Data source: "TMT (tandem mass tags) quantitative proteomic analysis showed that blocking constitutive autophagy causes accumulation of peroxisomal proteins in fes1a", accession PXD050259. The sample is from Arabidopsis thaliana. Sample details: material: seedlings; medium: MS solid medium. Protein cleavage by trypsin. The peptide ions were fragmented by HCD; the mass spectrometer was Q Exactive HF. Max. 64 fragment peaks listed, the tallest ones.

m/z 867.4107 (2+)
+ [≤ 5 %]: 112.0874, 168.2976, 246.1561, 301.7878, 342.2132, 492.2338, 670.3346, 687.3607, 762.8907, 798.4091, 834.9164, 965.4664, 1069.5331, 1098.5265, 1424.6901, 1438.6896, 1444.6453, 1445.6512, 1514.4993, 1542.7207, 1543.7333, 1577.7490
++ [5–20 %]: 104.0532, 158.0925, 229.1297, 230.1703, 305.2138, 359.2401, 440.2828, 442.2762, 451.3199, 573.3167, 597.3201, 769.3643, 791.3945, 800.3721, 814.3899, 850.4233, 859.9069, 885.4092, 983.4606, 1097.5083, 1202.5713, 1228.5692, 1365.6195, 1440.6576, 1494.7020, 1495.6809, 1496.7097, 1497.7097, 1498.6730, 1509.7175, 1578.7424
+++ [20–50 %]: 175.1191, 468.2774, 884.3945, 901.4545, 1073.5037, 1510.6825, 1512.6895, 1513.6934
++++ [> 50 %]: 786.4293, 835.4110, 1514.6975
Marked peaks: 835.4110 = prec-CH4SO 2+ | 786.4293 = y7-CH4SO | 901.4545 = y8-CH4SO | 175.1191 = y1 | 884.3945 = b5 | 1073.5037 = y10-CH4SO | 468.2774 = b1 | 1097.5083 = b7 | 983.4606 = b6 | 305.2138 = intact tag | 440.2828 = a1 | 769.3643 = b4 | 597.3201 = b2 | 359.2401 = y3 | 158.0925 = y1-NH3 | 850.4233 = y7 | 229.1297 = y2-NH3 | 104.0532 = M immonium | 573.3167 = y5-CH4SO | 342.2132 = y3-NH3 | 687.3607 = y6-CH4SO | 246.1561 = y2 | 112.0874 = R-NH3 immonium
Candidates, best first:
  [TMTpro]-YEGDDVNM[Oxidation]MLAR	low, 60%
  [TMTpro]-YEGDDVNMM[Oxidation]LAR	low, 40%
Same sequence; the site is what is uncertain.
Observed mass: 1732.807 Da